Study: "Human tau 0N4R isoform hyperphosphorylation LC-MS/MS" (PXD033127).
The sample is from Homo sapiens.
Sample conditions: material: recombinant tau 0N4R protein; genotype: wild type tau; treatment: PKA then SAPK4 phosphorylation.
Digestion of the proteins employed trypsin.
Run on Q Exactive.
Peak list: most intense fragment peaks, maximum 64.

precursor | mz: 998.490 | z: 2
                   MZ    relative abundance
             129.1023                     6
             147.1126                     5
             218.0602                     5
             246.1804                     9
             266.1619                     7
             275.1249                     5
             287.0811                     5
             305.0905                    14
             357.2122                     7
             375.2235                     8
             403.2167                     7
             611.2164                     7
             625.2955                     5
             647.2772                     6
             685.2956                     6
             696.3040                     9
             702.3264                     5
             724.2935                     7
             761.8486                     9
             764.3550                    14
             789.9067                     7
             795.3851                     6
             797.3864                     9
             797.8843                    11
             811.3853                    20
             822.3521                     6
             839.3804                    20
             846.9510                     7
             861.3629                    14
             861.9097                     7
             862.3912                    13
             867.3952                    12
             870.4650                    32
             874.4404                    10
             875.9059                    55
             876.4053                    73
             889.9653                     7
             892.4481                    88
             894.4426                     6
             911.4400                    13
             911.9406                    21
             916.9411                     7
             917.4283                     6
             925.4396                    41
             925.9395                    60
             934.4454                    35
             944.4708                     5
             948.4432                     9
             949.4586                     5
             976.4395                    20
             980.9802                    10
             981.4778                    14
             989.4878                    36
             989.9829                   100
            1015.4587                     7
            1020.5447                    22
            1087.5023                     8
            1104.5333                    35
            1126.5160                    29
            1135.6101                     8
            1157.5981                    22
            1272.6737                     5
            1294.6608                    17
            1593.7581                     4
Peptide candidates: unassigned